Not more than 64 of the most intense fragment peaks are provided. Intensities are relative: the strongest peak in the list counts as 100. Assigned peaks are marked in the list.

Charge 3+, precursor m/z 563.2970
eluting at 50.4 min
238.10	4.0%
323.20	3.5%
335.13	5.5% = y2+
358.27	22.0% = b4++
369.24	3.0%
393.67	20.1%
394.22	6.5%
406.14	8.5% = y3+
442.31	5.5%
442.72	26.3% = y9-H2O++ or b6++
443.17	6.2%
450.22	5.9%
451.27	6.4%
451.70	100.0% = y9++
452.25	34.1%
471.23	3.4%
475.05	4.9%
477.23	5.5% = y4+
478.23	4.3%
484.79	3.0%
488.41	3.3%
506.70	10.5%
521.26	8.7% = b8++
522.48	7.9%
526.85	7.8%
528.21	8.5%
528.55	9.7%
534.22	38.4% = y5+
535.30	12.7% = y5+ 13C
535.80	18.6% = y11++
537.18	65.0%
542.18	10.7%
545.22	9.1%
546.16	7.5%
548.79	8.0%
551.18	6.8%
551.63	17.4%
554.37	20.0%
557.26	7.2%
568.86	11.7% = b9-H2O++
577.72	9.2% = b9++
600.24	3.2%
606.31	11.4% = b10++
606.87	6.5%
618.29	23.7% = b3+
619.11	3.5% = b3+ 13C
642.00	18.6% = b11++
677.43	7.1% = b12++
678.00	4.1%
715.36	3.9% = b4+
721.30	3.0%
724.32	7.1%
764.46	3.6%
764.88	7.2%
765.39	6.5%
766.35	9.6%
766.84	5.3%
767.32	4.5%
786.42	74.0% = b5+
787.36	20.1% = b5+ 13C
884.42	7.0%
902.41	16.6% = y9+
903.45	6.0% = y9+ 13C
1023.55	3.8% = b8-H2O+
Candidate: [TMTpro]-PSEPAPGTLGAAC[Carbamidomethyl]R
Match confidence: 0.99
Other possibilities: n/a
Formula: C65[13C]7H119N19[15N]2O23S; Precursor error: +0.5 ppm; Explained intensity: 55%; Bond coverage: 8 of 13; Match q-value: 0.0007; Protein's organism: Streptomyces formicae; Observed mass: 1686.869 Da; Order not fixed by the main ion series: P1-E3, P6-T8, C13-R14

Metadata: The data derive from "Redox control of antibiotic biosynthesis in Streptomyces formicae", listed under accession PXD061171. The biological source of the sample is Streptomyces formicae. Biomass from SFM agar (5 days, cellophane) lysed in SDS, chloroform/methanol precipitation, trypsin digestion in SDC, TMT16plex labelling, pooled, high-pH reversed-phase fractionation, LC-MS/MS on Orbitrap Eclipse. Sample conditions: material: whole-cell biomass; medium: SFM agar; time: 5 days growth. Protein cleavage by trypsin. MS/MS on Orbitrap Eclipse, fragmentation by CID. MS2 resolution: low (0.5 m/z tolerance).